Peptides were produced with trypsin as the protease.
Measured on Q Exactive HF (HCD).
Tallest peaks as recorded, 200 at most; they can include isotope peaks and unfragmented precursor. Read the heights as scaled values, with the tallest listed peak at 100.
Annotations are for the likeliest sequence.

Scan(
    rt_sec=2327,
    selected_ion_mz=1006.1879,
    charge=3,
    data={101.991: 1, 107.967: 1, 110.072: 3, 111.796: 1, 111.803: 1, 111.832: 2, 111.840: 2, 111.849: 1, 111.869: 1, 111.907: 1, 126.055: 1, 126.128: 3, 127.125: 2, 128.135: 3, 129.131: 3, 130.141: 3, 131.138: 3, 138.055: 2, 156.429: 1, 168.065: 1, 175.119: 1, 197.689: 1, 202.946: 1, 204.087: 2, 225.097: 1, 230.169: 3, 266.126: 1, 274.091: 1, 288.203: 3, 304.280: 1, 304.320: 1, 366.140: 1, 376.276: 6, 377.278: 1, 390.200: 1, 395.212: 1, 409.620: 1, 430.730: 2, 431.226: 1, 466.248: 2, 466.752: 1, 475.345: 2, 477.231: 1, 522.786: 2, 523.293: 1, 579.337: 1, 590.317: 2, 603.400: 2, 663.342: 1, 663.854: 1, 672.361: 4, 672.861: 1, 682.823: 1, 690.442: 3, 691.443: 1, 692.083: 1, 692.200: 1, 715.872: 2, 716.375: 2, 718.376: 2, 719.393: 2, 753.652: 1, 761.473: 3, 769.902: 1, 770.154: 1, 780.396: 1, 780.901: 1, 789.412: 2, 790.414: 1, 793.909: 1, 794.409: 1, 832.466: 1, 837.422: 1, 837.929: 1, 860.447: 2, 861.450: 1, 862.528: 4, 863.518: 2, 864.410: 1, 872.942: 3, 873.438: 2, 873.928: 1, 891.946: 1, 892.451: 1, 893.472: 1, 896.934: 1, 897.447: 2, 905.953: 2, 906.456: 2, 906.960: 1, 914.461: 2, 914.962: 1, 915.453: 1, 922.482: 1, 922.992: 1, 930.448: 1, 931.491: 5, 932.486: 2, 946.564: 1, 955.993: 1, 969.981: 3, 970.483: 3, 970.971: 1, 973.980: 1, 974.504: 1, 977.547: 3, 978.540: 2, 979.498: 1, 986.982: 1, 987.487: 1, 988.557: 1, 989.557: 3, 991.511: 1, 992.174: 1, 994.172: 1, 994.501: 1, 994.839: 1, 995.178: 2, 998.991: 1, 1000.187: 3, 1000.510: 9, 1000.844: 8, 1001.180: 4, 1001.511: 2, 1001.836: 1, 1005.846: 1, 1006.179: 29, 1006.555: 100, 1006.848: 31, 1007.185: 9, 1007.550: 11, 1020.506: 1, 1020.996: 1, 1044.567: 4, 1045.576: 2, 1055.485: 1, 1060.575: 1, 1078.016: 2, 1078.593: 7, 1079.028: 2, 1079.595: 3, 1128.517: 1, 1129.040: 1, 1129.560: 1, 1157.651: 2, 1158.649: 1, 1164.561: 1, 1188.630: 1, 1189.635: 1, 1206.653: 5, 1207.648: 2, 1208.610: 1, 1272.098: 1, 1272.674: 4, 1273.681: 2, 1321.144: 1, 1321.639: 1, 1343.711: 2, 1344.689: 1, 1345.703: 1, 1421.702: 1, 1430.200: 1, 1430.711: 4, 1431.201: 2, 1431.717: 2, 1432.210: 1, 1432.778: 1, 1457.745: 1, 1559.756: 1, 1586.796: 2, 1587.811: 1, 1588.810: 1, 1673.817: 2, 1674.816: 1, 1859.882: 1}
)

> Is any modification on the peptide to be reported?
Yes, a TMT 6/10/11-plex tag on the N-terminus, carbamidomethylation on C1 and a TMT 6/10/11-plex tag on K24.

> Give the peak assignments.
376.276: y1 +K[TMT6plex] | 475.345: y2 +V | 603.400: y3 +Q | 690.442: y4 +S | 761.473: y5 +A | 862.528: y6 +T | 977.547: y7 +D | 1078.593: y8 +T | 1206.653: y9 +Q | 672.361: y10^2 +H | 715.872: y11^2 +S | 1559.756: y12 +E | 780.396: y12^2 | 837.422: y13^2 +N | 872.942: y14^2 +A | 1859.882: y15 +D | 930.448: y15^2 | 986.982: y16^2 +L | 390.200: b1 +[TMT6plex]-C[Carbamidomethyl] | 477.231: b2 +S | 590.317: b3 +L | 718.376: b4 +Q | 789.412: b5 +A | 860.447: b6 +A | 931.491: b7 +A | 1044.567: b8 +I | 1157.651: b9 +L | 1272.674: b10 +D | 1343.711: b11 +A | 1457.745: b12 +N | 1586.796: b13 +E | 1673.817: b14 +S | 905.953: b15^2 +H | 969.981: b16^2 +Q | 1020.506: b17^2 +T | 1078.016: b18^2 +D | 1321.144: b23^2 | 1060.575: y8-18 | 1188.630: y9-18 | 1189.635: y9-17 | 663.342: y10-18^2 | 663.854: y10-17^2 | 864.410: y14-17^2 | 914.461: b7-17 | 896.934: b15-18^2 | 897.447: b15-17^2 | 1000.187: p-18^3 | 1000.510: p-17^3 | 1006.179: p^3 | 225.097: int SH | 266.126: int HQ | 110.072: immonium H | 230.169: whole tag | 126.128: tag reporter | 127.125: tag reporter | 128.135: tag reporter | 129.131: tag reporter | 130.141: tag reporter | 131.138: tag reporter | 377.278: y1 iso1 | 672.861: y10^2 iso1 | 691.443: y4 iso1 | 716.375: y11^2 iso1 | 780.901: y12^2 iso1 | 790.414: b5 iso1 | 837.929: y13^2 iso1 | 861.450: b6 iso1 | 873.438: y14^2 iso1 | 906.456: b15^2 iso1 | 906.960: b15^2 iso2 | 932.486: b7 iso1 | 970.483: b16^2 iso1 | 987.487: y16^2 iso1 | 1000.844: p-17^3 iso1 | 1001.180: p-17^3 iso2 | 1001.511: p-17^3 iso3 | 1045.576: b8 iso1 | 1079.595: y8 iso1 | 1158.649: b9 iso1 | 1207.648: y9 iso1 | 1273.681: b10 iso1 | 1321.639: b23^2 iso1 | 1587.811: b13 iso1 | 1588.810: b13 iso2 | 1674.816: b14 iso1

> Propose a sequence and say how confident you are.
{"[TMT6plex]-C[Carbamidomethyl]SLQAAAILDANESHQTDTASQVK[TMT6plex]": "confident, 99%"}

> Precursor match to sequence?
The error is +2.7 ppm relative to the theoretical m/z of 1006.1852.

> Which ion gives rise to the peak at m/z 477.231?
The peak at m/z 477.231 belongs to b2, i.e. the first 2 residues (CS), charge 1+.

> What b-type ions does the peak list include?
b1, b2, b3, b4, b5, b6, b7, b8, b9, b10, b11, b12, b13, b14, b15, b16, b17, b18 and b23.